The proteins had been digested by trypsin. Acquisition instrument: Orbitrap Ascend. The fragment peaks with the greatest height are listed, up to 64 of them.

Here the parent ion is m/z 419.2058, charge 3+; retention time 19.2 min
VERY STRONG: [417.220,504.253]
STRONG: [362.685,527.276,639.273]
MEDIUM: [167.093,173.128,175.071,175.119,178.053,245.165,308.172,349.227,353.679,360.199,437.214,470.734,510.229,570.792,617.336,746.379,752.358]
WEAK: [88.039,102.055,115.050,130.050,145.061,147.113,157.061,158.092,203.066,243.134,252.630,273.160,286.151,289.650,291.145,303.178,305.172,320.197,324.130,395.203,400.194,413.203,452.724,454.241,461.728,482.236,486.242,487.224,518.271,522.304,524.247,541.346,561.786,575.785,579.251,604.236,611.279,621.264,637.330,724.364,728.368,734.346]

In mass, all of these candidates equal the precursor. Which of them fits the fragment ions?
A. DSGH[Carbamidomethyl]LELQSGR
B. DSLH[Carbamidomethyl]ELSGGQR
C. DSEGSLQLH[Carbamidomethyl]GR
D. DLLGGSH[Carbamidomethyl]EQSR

Answer: B
The counts of b and y ions that match are 4 for A, 15 for B, 4 for C and 2 for D.

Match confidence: very likely, 90%
Identified fragments:
504.253 → y5
417.220 → y4
527.276 → y9 2+
639.273 → b5
175.071 → a2
470.734 → y8 2+
746.379 → y7
360.199 → y3
308.172 → int LH[Carbamidomethyl]
175.119 → y1
752.358 → b6
617.336 → y6
570.792 → y10 2+
510.229 → b4
437.214 → int LH[Carbamidomethyl]E
88.039 → a1
324.130 → int H[Carbamidomethyl]E
486.242 → y5-H2O
303.178 → y2
621.264 → b5-H2O
203.066 → b2
252.630 → y5 2+
518.271 → y9-H2O 2+
611.279 → a5
524.247 → int SLH[Carbamidomethyl]E
728.368 → y7-H2O
461.728 → y8-H2O 2+
286.151 → y2-NH3
115.050 → int GG
400.194 → y4-NH3
158.092 → y1-NH3
561.786 → y10-H2O 2+
145.061 → int SG
487.224 → y5-NH3
243.134 → int EL
413.203 → p-H2O 3+
724.364 → a6
734.346 → b6-H2O
482.236 → a4
395.203 → int SLH[Carbamidomethyl]
102.055 → immonium E